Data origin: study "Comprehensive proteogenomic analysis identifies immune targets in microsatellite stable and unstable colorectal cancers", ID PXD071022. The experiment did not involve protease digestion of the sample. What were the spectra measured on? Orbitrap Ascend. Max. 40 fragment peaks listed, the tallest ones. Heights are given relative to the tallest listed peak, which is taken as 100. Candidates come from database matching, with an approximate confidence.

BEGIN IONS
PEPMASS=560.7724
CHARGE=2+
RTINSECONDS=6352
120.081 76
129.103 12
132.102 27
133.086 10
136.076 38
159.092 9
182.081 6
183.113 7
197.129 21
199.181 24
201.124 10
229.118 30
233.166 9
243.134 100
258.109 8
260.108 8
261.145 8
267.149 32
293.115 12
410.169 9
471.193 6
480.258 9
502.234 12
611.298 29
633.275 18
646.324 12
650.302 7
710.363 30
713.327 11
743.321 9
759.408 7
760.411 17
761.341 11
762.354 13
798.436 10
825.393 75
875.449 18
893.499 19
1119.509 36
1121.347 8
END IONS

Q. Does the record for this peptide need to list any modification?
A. None.

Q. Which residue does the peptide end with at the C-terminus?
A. Leucine or isoleucine [L/I].

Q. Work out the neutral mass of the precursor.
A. The value is 1119.530 Da, the product of (m/z − 1.00728) and 2.

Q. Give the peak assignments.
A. 132.102 [y1] | 243.134 [y2-H2O] | 260.108 [b2] | 261.145 [y2] | 502.234 [b4] | 633.275 [b5] | 743.321 [b6-H2O] | 761.341 [b6]

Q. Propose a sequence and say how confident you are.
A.
1) QMLEMQVEL	99%

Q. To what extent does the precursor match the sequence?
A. Error in ppm: -0.2 (calculated m/z 560.7725).

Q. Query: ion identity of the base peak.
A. That peak, m/z 243.134, is y2-H2O: the last 2 residues (EL), charge 1+ after loss of water.